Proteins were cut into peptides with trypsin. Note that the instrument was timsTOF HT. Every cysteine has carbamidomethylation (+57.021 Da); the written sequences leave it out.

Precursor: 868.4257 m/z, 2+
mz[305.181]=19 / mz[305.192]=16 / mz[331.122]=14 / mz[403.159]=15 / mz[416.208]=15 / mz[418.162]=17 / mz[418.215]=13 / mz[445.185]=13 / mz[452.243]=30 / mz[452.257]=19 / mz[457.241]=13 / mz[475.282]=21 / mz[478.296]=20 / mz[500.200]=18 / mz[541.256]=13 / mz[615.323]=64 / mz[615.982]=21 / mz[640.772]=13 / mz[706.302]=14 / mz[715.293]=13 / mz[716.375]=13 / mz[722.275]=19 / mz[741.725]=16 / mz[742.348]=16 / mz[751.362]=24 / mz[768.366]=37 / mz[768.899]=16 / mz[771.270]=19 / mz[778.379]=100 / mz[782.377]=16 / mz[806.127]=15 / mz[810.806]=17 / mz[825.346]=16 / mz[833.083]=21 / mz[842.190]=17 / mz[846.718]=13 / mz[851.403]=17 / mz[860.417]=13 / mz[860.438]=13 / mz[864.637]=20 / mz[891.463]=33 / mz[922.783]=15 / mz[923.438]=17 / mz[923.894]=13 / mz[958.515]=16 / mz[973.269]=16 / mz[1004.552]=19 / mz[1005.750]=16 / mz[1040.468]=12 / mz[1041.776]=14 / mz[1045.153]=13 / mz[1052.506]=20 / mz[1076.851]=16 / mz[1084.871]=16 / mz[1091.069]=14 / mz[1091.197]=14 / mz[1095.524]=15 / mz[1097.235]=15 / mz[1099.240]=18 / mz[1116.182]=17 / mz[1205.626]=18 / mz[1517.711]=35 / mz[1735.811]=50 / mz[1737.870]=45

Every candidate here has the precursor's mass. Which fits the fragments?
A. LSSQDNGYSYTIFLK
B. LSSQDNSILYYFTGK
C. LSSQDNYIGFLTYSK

Candidate B.

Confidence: 99%
Assigned peaks:
y3: 305.18
b4: 416.21
y4: 452.26
y5: 615.32
b7-NH3: 715.29
y13++: 768.37
y6: 778.38
y7: 891.46
y8: 1004.55
y10: 1205.63
y13-H2O: 1517.71